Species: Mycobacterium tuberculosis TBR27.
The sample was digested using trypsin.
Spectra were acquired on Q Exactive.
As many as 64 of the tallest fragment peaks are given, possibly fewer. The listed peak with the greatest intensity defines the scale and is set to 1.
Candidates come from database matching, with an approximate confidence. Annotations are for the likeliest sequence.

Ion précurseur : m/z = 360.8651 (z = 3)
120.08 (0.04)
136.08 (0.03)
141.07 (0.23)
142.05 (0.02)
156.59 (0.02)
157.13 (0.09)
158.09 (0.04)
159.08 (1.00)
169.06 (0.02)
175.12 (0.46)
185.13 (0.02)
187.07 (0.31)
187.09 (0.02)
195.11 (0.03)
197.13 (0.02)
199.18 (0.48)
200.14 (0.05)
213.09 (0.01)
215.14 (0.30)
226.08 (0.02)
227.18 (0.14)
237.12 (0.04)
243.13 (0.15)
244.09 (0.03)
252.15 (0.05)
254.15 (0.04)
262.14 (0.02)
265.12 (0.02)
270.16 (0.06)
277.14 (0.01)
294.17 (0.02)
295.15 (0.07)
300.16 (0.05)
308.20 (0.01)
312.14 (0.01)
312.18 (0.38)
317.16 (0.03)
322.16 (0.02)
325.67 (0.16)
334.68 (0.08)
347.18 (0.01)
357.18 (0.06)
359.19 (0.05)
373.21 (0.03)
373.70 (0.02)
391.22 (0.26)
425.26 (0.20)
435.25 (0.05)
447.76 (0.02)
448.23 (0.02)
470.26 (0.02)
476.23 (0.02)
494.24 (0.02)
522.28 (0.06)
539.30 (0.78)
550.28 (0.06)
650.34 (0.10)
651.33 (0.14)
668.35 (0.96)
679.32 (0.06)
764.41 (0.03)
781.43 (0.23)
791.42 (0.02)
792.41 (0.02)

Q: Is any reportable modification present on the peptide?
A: Nope.

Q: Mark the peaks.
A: 156.59 y2++; 157.13 int. AL-CO; 158.09 y1-NH3; 159.08 a2; 169.06 b2-H2O; 175.12 y1; 185.13 int. AL; 187.07 b2; 199.18 int. LL-CO; 215.14 int. LE-CO; 226.08 int. EN-H2O; 227.18 int. LL; 243.13 int. LE; 244.09 int. EN; 270.16 y4++; 294.17 y2-H2O; 295.15 y2-NH3; 300.16 b3; 312.18 y2; 325.67 y5-H2O++; 334.68 y5++; 357.18 int. LEN; 391.22 y6++; 425.26 y3; 447.76 y7++; 470.26 int. LLEN; 494.24 int. ENIH; 522.28 y4-NH3; 539.30 y4; 650.34 y5-H2O; 651.33 y5-NH3; 668.35 y5; 764.41 y6-NH3; 781.43 y6

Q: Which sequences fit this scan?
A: DALLENIHR
Probability correct: 99%

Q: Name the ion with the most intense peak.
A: That peak, m/z 159.08, is a2: the first 2 residues (DA), charge 1+, minus CO.